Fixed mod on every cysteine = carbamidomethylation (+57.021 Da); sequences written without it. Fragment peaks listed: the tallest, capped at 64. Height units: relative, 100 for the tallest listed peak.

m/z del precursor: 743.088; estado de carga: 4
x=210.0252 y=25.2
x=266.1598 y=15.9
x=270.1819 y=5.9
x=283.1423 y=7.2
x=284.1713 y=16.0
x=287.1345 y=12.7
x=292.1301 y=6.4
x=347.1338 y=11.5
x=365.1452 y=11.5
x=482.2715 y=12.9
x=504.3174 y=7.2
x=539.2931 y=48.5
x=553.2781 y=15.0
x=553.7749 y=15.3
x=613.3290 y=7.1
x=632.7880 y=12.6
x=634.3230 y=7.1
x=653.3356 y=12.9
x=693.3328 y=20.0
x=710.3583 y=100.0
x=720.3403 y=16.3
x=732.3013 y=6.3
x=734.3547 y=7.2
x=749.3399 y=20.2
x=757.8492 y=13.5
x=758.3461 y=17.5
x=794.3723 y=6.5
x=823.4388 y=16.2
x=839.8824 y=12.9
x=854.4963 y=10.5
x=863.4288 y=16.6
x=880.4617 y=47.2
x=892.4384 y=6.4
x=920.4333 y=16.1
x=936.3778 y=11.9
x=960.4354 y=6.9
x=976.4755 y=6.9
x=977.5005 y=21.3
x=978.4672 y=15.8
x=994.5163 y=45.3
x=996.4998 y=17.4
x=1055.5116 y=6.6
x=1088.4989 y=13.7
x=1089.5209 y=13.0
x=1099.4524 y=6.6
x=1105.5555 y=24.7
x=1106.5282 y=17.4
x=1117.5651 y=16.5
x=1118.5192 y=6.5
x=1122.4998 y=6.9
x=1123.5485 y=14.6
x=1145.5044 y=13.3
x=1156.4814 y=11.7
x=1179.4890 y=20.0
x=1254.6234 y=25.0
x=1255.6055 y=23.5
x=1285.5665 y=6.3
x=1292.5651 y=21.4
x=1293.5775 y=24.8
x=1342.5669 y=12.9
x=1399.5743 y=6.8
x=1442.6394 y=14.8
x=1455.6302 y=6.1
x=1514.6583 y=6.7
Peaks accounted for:
| m/z | ion |
|---|---|
| 266.1598 | y2-H2O |
| 284.1713 | y2 |
| 292.1301 | int. QY |
| 482.2715 | y4 |
| 539.2931 | y5 |
| 653.3356 | y6 |
| 693.3328 | y7-NH3 |
| 710.3583 | y7 |
| 720.3403 | y14-H2O^2 |
| 749.3399 | y15-NH3^2 |
| 757.8492 | y15^2 |
| 758.3461 | y15^2 isotope |
| 823.4388 | y8 |
| 863.4288 | y9-NH3 |
| 880.4617 | y9 |
| 978.4672 | y10-NH3 |
| 1106.5282 | y11-NH3 |
| 1123.5485 | y11 |
| 1145.5044 | b10 |
| 1292.5651 | b11 |
| 1293.5775 | b11 isotope |
| 1455.6302 | b12 |
Candidate: LGWSQYHDTGFYGNGYQN[Deamidated]GIGNGPTHK
Probability correct: 70%
Other contenders: LGWSQYHDTGFYGN[Deamidated]GYQNGIGNGPTHK (10%); LGWSQYHDTGFYGNGYQ[Deamidated]NGIGNGPTHK (5%)
The site of the modification is ambiguous.

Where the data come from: Proteolysis: trypsin. Note that the data were acquired on Q Exactive HF with HCD fragmentation.